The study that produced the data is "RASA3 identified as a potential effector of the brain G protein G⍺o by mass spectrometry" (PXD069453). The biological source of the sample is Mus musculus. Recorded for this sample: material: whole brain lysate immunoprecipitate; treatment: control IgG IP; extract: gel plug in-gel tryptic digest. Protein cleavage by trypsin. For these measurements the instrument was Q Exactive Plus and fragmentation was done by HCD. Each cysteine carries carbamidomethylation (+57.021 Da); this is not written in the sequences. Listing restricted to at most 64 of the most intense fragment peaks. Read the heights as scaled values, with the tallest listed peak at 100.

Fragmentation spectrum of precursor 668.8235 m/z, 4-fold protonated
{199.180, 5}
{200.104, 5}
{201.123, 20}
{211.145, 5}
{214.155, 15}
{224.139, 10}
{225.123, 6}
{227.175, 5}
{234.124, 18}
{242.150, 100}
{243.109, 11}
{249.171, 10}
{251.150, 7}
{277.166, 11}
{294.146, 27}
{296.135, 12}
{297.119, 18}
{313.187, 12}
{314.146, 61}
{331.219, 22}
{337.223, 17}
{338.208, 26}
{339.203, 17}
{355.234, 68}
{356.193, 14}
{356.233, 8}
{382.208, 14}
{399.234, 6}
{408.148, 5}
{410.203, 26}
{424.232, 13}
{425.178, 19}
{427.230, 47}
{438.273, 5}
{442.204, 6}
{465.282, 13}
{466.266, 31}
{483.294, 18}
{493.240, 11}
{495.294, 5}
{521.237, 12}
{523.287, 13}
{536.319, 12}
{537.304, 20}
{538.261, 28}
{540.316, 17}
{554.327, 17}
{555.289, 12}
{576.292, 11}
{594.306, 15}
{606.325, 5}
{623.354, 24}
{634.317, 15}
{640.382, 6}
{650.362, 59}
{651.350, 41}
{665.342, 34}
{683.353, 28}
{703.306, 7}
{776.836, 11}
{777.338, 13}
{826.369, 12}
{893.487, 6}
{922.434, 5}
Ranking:
1) [Delta:H(2)C(2)]-IHFSTAPIQVFSTYSNEDYDRR, speculative
Neutral mass: 2671.265 Da
Fragment assignments: {"b6-H2O": 665.342, "b6": 683.353, "y2": 331.219, "b5-H2O": 594.306, "b3": 424.232, "y12²⁺ iso1": 777.338, "y13²⁺": 826.369, "y12²⁺": 776.836, "b2": 277.166, "a2": 249.171, "y11²⁺": 703.306, "b8": 893.487}